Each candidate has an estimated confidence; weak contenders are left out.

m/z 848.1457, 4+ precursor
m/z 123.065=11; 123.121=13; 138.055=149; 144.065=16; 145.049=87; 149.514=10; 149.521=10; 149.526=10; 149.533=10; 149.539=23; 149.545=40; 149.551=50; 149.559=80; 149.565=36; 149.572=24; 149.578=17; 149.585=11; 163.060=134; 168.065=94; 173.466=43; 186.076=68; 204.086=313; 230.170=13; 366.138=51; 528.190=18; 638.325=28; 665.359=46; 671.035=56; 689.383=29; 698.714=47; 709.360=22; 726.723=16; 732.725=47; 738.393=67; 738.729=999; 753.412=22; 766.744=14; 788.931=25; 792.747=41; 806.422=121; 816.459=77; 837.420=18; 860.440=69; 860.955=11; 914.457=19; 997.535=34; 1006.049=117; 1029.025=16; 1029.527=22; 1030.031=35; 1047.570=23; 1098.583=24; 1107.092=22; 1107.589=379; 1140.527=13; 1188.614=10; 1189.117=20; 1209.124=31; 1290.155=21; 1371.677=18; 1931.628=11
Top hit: (+229.16)-K(+229.16)VAN(+1378.48)SSEQAGSYVGR
Estimated probability: 0.90
Modifications: a TMT 6/10/11-plex tag on the N-terminus, a TMT 6/10/11-plex tag on K1 and an N-glycan of composition HexNAc2Hex6 on N4
Calculated monoisotopic mass: 3388.5657 Da
Mass error: -3.5 ppm
Explained intensity: 67%
Source protein: Hydrolase-like protein (CTHT_0049390, G0SB94)
Organism: Chaetomium thermophilum
Labelled peaks: 138.055: HexNAc fragment | 144.065: HexNAc fragment | 168.065: HexNAc-2H2O | 186.076: HexNAc-H2O | 204.086: HexNAc | 230.170: tag ion | 366.138: HexHexNAc | 528.190: Hex2HexNAc | 638.325: y6+ | 671.035: Y0+++ | 709.360: y7+ | 738.729: Y1+++ | 806.422: Y2+++ | 837.420: y8+ | 860.440: Y3+++ | 914.457: Y4+++ | 1006.049: Y0++ | 1107.589: Y1++ | 1140.527: y11+ | 1209.124: Y2++ | 1290.155: Y3++

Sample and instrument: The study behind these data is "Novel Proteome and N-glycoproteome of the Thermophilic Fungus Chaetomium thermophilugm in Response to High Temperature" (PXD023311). This sample is of Thermochaetoides thermophila origin. Conditions of this sample: strain: CGMCC 3.17990; material: mycelium; medium: CCM medium; time: 3 days growth; temperature: 30, 50 and 55 °C mixed in one TMT set; fraction: 9. Peptides were generated by digestion with trypsin. Acquisition details: instrument Q Exactive Plus, fragmentation HCD.